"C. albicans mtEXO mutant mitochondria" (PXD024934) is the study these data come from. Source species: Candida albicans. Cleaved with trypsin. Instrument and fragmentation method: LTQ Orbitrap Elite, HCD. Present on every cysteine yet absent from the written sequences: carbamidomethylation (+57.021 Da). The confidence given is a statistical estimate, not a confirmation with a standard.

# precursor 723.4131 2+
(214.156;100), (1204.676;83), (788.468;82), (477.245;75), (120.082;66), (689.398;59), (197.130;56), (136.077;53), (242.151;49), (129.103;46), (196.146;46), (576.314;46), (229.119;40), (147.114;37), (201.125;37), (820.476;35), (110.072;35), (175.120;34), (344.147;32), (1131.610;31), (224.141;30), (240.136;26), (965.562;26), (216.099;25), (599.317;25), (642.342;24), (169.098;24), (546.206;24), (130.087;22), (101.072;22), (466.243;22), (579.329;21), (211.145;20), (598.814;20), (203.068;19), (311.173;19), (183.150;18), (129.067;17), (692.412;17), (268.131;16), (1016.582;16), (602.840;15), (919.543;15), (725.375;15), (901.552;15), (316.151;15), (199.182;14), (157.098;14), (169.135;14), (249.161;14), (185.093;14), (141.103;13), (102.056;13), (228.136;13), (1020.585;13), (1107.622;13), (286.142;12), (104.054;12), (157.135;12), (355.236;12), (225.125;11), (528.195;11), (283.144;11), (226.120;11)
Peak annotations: a1 at 101.072, immonium Y at 136.077, y1 at 175.120, a2 at 214.156, b2-H2O at 224.141, b2-NH3 at 225.125, b2 at 242.151, int. PST-H2O at 268.131, int. PST at 286.142, int. QII at 355.236, y4 at 466.243, y5 at 579.329, y11++ at 602.840, y6 at 692.412, y7 at 820.476, y8 at 919.543, y9 at 1020.585, y10 at 1107.622, y11 at 1204.676
Top candidate: QLPSTVQIIGYAR
Conf.: firm
Mods: none
Theoretical neutral mass: 1444.8038 Da
Error: +5.4 ppm
Bond coverage: 9 of 12
From protein: Glucose-6-phosphate 1-dehydrogenase (ZWF1, A0A1D8PEG2)
Position in protein: 38-50
Taxon: Candida albicans
Order taken from the database: Q1-L2, G10-A12
Likely co-fragmented peptide: SDIDDIVLVGGSTR (2+, m/z 723.88): b2 at 203.068, b3 at 316.151, y5 at 477.245, b5 at 546.206, y6 at 576.314, y7 at 689.398, y8 at 788.468, y9 at 901.552, y10 at 1016.582, y11 at 1131.610